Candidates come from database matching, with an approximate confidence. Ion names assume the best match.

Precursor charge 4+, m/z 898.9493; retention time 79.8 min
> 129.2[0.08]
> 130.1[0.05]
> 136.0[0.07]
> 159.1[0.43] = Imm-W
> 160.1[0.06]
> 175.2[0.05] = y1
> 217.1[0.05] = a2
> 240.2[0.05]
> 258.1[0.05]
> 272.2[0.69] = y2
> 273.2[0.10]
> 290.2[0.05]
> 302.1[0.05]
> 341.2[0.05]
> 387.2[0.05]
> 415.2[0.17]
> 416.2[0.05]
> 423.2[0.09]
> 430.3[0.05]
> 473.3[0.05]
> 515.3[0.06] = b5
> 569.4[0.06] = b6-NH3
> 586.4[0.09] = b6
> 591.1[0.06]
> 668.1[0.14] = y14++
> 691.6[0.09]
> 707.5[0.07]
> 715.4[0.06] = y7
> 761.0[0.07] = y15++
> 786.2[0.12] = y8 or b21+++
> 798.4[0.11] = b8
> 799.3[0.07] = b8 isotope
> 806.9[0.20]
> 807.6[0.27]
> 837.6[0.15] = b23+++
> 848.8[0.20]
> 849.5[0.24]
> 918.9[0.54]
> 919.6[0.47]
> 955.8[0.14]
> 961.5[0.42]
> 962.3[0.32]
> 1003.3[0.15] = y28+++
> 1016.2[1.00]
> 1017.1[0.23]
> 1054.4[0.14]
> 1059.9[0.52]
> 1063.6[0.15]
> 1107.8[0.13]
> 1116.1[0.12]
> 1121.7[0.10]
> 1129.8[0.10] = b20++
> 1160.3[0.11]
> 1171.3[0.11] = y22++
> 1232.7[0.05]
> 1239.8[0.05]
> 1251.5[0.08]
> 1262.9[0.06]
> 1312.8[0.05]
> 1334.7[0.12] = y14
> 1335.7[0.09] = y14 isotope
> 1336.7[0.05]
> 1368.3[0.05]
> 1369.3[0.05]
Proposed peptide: FPAAQAPDPN(deam)EIPKIETDHWPGPPSLAAVGTDPR
Match confidence: 65%
Next best: FPAAQAPDPNEIPKIETDHWPGPPSLAAVGTDPR with an M+1 precursor (prob. 10%)

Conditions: organism=Mus musculus. Conditions of this sample: strain: TX1072 female embryonic stem cell line or derived clone; material: embryonic stem cell nuclear extract; extract: anti-FLAG immunoprecipitation, on-bead digest. Enzymatic digestion was performed using trypsin. The mass spectrometer used was Orbitrap Fusion, with HCD as the fragmentation method. Expect fragment mass errors of up to 0.5 m/z.